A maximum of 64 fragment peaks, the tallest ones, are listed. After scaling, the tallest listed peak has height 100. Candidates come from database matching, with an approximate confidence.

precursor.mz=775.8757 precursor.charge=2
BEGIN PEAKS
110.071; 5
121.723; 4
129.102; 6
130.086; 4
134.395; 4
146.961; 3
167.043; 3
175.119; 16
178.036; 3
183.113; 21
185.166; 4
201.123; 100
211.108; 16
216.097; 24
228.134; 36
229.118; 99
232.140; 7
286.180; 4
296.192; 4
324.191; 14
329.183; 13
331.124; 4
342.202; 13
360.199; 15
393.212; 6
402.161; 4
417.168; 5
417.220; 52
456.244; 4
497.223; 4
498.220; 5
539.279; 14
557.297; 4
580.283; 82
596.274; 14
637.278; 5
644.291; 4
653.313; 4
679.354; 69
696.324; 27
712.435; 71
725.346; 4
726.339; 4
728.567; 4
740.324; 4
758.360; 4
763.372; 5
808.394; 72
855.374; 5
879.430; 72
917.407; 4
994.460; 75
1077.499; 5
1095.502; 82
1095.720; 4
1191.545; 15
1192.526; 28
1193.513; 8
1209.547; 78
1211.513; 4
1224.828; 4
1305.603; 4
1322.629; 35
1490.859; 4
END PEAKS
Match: EVLNTDAEVYGGAGR - secure, 99%
Mods: none | Calculated mass: 1549.7372 Da | Intensity explained: 82% | Bond coverage: 12 of 14 | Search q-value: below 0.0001 | Protein: 1,4-alpha-glucan branching enzyme GlgB (glgB, A1BAE8) | Protein's organism: Paracoccus denitrificans | Measured neutral mass: 1549.737 Da | Residues whose order the peaks leave open: E1-V2, G12-A13
Annotation: y1 = 175.119, a2 = 201.123, b2-H2O = 211.108, NT internal = 216.097, LN internal = 228.134, b2 = 229.118, y2 = 232.140, b3-H2O = 324.191, LNT internal = 329.183, NTD internal = 331.124, b3 = 342.202, y4 = 360.199, NTDA internal = 402.161, y5 = 417.220, b4 = 456.244, b5-H2O = 539.279, b5 = 557.297, y6 = 580.283, y12-H2O²⁺ = 596.274, y13-NH3²⁺ = 653.313, y7 = 679.354, b7-H2O = 725.346, y8 = 808.394, b8-NH3 = 855.374, y9 = 879.430, y10 = 994.460, y11-H2O = 1077.499, y11 = 1095.502, b11 = 1191.545, y12-NH3 = 1192.526, y12 = 1209.547, y13-NH3 = 1305.603, y13 = 1322.629

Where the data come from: Sample source (organism): Paracoccus denitrificans SD1. Conditions of this sample: material: cells. Enzymatic digestion was performed using trypsin. Data were collected with HCD fragmentation on Orbitrap Exploris 480.